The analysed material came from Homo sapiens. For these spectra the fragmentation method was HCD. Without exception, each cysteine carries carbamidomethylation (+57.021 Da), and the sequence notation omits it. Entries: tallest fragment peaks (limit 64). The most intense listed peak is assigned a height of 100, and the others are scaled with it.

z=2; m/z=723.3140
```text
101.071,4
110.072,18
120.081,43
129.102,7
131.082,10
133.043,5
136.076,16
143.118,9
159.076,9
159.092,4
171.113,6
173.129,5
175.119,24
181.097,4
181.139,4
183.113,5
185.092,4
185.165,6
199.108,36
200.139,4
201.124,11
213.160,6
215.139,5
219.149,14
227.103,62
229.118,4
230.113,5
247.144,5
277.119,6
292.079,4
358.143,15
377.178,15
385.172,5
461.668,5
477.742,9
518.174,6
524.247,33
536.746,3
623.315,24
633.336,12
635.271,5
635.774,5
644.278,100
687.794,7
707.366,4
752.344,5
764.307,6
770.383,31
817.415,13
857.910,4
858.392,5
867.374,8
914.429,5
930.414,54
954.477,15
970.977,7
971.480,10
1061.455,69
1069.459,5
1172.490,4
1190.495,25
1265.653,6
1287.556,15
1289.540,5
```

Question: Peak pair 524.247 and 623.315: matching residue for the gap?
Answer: The residue mass of valine (V) is 99.068, which matches the gap of 99.068.

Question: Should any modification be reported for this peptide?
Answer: None.

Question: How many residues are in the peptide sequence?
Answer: Number of residues: 12.

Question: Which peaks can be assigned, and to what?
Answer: 175.119 [y1+ +R] | 377.178 [y3+ +SD] | 524.247 [y4+ +F] | 623.315 [y5+ +V] | 770.383 [y6+ +F] | 930.414 [y7+ +C] | 1061.455 [y8+ +M] | 1190.495 [y9+ +E] | 1287.556 [y10+ +P] | 644.278 [y10++] | 687.794 [y11++ +S] | 159.076 [b2+ +AS] | 385.172 [b4+ +PE] | 1172.490 [y9-H2O+] | 635.271 [y10-H2O++] | 131.082 [a2+] | 185.092 [int. SP] | 199.108 [int. PE-CO] | 219.149 [int. FV-CO] | 227.103 [int. PE] | 247.144 [int. FV] | 292.079 [int. MC] | 358.143 [int. PEM] | 518.174 [int. PEMC] | 764.307 [int. PEMCFV] | 120.081 [Imm-F] | 133.043 [Imm-C(cam)] | 635.774 [y10-H2O++ M+1]

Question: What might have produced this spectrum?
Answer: ASPEMCFVFSDR
Probability correct: 0.99

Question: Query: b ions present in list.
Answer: b2 and b4.

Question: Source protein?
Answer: Adenylosuccinate lyase (ADSL, P30566), residues 22 to 33.